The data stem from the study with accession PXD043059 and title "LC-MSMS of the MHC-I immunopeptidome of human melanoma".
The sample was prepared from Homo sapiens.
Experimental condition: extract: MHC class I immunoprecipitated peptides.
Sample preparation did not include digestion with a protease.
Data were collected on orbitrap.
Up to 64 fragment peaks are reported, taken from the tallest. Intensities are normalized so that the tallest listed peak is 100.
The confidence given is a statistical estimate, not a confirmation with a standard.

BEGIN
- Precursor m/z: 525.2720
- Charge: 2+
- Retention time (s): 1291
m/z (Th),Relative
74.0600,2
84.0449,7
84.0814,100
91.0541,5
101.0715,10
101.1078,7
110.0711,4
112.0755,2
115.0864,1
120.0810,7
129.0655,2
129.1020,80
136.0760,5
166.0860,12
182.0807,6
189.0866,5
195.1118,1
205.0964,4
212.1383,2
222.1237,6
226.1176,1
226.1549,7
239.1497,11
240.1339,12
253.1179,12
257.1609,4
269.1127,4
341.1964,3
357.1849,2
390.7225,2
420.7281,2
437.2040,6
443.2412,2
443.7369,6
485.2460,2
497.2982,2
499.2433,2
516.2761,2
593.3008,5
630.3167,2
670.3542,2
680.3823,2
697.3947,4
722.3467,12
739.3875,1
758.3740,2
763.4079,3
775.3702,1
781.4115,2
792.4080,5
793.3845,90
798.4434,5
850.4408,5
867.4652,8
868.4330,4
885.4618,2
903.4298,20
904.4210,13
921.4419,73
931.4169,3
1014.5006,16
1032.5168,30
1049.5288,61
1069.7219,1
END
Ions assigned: 84.0449 [immonium E-H2O] | 84.0814 [immonium K-NH3] | 101.0715 [immonium Q] | 101.1078 [a1] | 136.0760 [immonium Y] | 182.0807 [y1] | 239.1497 [b2-H2O] | 240.1339 [b2-NH3] | 257.1609 [b2] | 269.1127 [y2] | 357.1849 [int(AER)] | 437.2040 [y4] | 485.2460 [int(QAER)] | 593.3008 [y5] | 722.3467 [y6] | 775.3702 [y7-H2O] | 793.3845 [y7] | 903.4298 [y8-H2O] | 904.4210 [y8-NH3] | 921.4419 [y8]
Shortlist:
* KQAERPASY	0.99
Modified residues: none
Elemental formula: C45H72N14O15
Calculated mass: 1048.5302 Da
Precursor mass error: -0.7 ppm
Backbone bonds with an ion: 7 of 8
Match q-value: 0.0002
Source protein: Serine racemase (SRR, Q9GZT4)
Location: 327-335